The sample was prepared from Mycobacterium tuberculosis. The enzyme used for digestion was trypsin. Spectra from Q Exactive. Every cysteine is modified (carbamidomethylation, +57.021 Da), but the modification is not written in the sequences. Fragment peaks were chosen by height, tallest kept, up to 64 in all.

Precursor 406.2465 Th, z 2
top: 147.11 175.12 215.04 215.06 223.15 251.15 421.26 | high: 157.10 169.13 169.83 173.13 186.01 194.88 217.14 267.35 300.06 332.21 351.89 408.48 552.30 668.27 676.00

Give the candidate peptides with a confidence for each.
HLVAMIK (prob. 0.98)

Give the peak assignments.
147.11	y1
223.15	a2
251.15	b2
332.21	b3-H2O
421.26	b4
552.30	b5